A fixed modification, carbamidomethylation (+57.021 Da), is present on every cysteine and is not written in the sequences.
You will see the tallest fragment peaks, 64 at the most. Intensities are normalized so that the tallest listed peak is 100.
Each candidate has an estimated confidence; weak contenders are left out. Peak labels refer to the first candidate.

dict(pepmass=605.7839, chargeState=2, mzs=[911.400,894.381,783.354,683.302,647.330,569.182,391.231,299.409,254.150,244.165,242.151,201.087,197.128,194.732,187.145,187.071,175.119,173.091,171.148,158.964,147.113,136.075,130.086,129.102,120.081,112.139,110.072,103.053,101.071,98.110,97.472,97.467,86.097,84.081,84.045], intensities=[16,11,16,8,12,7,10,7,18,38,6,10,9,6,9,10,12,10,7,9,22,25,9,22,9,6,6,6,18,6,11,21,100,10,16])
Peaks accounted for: 147.113 (y1 +K); 244.165 (y2 +P); 391.231 (y3 +F); 783.354 (y6 +TCM); 911.400 (y7 +Q); 187.071 (b2 +EG); 129.102 (y1-H2O); 130.086 (y1-NH3); 894.381 (y7-NH3); 242.151 (IQ internal); 84.045 (imm E-H2O); 84.081 (imm K-NH3); 86.097 (imm L/I); 101.071 (imm Q); 120.081 (imm F)
Peptide candidates:
1) EGIQTCMFPK	99%
Mods: only the fixed ones
Molecular formula: C52H83N13O16S2
Monoisotopic mass: 1209.5522 Da
Precursor mass error: +0.9 ppm
Matched intensity: 60%
Backbone bonds with an ion: 6 of 9
From protein: Transmembrane protein 131-like (TMEM131L, A2VDJ0)
Residues: 1077-1086
Protein's organism: Homo sapiens
Observed mass: 1209.553 Da

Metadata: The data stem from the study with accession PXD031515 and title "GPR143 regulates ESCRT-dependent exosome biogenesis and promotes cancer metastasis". Organism of origin: Homo sapiens. The mass spectrometer was Q Exactive.